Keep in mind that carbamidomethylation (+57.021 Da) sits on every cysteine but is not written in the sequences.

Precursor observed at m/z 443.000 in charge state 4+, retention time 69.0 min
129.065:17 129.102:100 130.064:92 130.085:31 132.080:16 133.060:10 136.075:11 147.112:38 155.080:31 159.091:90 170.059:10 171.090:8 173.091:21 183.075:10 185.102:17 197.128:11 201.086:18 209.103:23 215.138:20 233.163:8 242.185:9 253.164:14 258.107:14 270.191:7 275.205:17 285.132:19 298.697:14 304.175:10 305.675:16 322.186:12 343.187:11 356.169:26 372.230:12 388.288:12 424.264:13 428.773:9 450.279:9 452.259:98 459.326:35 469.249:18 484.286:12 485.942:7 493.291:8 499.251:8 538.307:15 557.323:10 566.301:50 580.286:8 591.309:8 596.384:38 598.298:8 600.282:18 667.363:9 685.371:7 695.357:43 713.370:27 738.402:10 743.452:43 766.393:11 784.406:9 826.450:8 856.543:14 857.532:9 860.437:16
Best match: EALRWGAEIFHALKK
P(correct): 99%
Close rivals: n/a
Modified residues: none
Calculated monoisotopic mass: 1767.9784 Da
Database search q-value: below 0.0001
Source protein: Enolase (eno, Q8DTS9)
Residues: 177-191
Precursor neutral mass: 1767.971 Da
Peak labels: y1 147.112 | y2 275.205 | y3 388.288 | y4 459.326 | y5 596.384 | y5++ 298.697 | y6 743.452 | y6++ 372.230 | y7 856.543 | y7++ 428.773 | y8++ 493.291 | y10++ 557.323 | y12+++ 485.942 | b2 201.086 | b6 713.370 | b7 784.406 | y1-H2O 129.102 | y1-NH3 130.085 | y8-H2O++ 484.286 | b2-H2O 183.075 | b4-H2O 452.259 | b6-H2O 695.357 | b7-H2O 766.393 | a2 173.091 | a6 685.371 | int(GA) 129.065 | int(HA) 209.103 | int(LK) 242.185 | int(GAE) 258.107 | int(LR) 270.191 | int(FH) 285.132 | int(HAL) 322.186 | int(RW) 343.187 | int(FHA) 356.169 | int(HALK) 450.279 | imm W 159.091

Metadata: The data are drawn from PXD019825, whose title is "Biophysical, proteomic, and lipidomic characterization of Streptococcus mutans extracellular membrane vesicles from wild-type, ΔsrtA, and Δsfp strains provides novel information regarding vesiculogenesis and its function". Material from Streptococcus mutans serotype C was analysed. Sample details: material: cytoplasmic membrane; medium: Terleckyj defined medium; genotype: wild type. For digestion, trypsin was used. Acquisition instrument: Q Exactive HF.